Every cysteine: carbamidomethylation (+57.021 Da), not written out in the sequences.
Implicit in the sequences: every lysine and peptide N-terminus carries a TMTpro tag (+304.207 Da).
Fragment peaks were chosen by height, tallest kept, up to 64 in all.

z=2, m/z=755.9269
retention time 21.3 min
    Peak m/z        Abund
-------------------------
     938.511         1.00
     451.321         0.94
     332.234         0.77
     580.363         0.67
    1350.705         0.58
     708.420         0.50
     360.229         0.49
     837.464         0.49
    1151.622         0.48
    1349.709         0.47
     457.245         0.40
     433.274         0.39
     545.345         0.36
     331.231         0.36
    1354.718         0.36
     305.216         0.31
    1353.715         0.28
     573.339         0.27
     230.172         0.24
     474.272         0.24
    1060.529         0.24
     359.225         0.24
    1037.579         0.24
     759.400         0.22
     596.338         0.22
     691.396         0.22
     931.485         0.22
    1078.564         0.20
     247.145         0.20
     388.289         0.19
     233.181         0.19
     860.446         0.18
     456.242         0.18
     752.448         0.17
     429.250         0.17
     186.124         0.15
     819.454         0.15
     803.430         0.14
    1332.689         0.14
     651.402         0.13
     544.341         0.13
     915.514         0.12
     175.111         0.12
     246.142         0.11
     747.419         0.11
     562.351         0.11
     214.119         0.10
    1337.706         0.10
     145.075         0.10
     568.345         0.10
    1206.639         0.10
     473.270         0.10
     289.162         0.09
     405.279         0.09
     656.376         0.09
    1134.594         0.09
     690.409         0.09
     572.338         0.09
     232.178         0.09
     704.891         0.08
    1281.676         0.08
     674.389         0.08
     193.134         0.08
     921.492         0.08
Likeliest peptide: QYYTAEK
Estimated confidence: confident
Chemical formula: C57[13C]14H109N11[15N]4O20
Theoretical neutral mass: 1509.8324 Da
Bond coverage: 6 of 6
From protein: SWI/SNF-related matrix-associated actin-dependent regulator of chromatin subfamily A containing DEAD/H box 1 (SMARCAD1, Q9H4L7)
Taxon: Homo sapiens
Measured neutral mass: 1509.839 Da
Residues whose order the peaks leave open: none
Fragment assignments:
* 305.22 = cleaved tag
* 405.28 = a1
* 433.27 = b1
* 451.32 = y1
* 562.35 = y2-H2O
* 568.35 = a2
* 580.36 = y2
* 596.34 = b2
* 651.40 = y3
* 752.45 = y4
* 759.40 = b3
* 860.45 = b4
* 915.51 = y5
* 931.49 = b5
* 1060.53 = b6

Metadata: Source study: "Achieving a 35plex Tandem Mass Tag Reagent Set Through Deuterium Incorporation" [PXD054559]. The sample comes from Homo sapiens. Recorded for this sample: material: cells. Enzyme used for proteolysis: trypsin. Precursor fragmentation: HCD.